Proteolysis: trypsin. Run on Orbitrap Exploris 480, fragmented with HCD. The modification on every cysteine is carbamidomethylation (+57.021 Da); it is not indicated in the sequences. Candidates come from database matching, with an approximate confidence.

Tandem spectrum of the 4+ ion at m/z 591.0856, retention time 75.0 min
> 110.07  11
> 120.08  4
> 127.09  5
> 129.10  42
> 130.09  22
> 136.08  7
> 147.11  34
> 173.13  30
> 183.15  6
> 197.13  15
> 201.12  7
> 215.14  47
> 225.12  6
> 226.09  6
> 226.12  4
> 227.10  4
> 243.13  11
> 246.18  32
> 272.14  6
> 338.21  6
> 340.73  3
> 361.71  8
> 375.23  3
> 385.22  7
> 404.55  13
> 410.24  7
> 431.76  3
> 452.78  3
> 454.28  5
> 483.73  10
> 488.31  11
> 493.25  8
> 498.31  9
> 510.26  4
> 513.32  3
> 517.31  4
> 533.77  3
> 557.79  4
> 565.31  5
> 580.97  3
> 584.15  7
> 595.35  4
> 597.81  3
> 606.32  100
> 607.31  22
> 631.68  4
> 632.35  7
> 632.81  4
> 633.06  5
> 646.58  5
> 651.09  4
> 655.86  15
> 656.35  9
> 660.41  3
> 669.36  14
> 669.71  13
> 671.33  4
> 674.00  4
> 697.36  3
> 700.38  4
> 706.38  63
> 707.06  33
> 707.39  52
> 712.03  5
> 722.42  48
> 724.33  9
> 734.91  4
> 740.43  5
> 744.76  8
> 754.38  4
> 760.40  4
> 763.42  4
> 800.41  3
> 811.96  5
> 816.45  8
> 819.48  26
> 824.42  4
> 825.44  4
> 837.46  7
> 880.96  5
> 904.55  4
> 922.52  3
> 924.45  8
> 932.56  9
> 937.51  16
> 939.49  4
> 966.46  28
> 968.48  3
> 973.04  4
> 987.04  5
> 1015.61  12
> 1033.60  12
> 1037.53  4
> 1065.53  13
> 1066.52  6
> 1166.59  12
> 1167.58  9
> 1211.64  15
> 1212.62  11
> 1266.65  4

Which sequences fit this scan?
- ELLIRDPITVPERPEDLEVK: 0.99

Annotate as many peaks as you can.
147.11: y1
246.18: y2
375.23: y3
488.31: y4
557.79: y9 2+
1211.64: y10
606.32: y10 2+
404.55: y10 3+
655.86: y11 2+
706.38: y12 2+
631.68: y16 3+
669.36: y17 3+
707.06: y18 3+
744.76: y19 3+
243.13: b2
740.43: b6
937.51: b16 2+
129.10: y1-H2O
130.09: y1-NH3
597.81: y10-NH3 2+
697.36: y12-H2O 2+
225.12: b2-H2O
338.21: b3-H2O
722.42: b6-H2O
361.71: b6-H2O 2+
819.48: b7-H2O
410.24: b7-H2O 2+
932.56: b8-H2O
1033.60: b9-H2O
517.31: b9-H2O 2+
215.14: a2
173.13: internal TV-CO
197.13: internal VP
201.12: internal TV
227.10: internal PE
272.14: internal RD
385.22: internal IRD
498.31: internal LIRD
724.33: internal PERPED
707.39: y18 3+ iso1

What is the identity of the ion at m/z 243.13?
m/z 243.13 is b2: the first 2 residues (EL), charge 1+.